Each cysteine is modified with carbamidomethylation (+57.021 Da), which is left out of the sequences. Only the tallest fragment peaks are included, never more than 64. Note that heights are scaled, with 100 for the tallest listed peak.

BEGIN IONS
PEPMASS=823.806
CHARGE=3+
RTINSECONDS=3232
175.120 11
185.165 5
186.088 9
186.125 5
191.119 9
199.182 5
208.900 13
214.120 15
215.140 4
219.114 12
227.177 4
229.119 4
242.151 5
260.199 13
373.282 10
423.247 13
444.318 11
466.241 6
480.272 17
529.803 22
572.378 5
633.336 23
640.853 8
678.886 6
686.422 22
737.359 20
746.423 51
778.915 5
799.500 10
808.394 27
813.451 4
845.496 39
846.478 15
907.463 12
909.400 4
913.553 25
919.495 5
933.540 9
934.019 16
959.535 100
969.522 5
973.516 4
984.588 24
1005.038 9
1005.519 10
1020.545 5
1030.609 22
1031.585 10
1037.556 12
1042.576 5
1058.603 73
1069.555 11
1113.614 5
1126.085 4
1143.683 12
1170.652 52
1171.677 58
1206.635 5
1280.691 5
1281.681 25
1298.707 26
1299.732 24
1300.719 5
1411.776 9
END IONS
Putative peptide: RVVYDLVNVIQGEANLNQALIK, confident
Elemental formula: C110H185N31O33 | Theoretical neutral mass: 2468.3751 Da | Backbone bonds with an ion: 16 of 21 | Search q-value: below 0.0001
Annotation:
186.09,QG internal
186.13,VN-28 internal
199.18,LI-28 internal
214.12,VN internal
227.18,LI internal
229.12,DL internal
242.15,IQ internal
260.20,y2
373.28,y3
423.25,b7(2+)
444.32,y4
480.27,b8(2+)
529.80,b9(2+)
572.38,y5
633.34,b5
640.85,y12-18(2+)
678.89,b12(2+)
686.42,y6
746.42,b6
778.92,b14(2+)
799.50,y7
845.50,b7
913.55,y8
959.54,b8
984.59,y9
1005.04,b18-17(2+)
1030.61,a9
1058.60,b9
1113.61,y10
1143.68,a10
1170.65,y11
1171.68,b10
1280.69,y12-18
1281.68,y12-17
1298.71,y12
1299.73,b11
1411.78,y13

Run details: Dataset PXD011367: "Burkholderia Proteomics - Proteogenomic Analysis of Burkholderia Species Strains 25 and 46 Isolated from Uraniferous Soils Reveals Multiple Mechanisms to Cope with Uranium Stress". Source organism: Burkholderia sp. H5.7(2011). Experimental condition: strain: SRS-46; genome: SAMN08567954; material: cells; treatment: untreated (no uranium); dose: 0 µM uranium; time: 1 day; medium: 4 M medium with 0.04% yeast extract. Proteins were subjected to digestion with trypsin. Spectrometer: Q Exactive.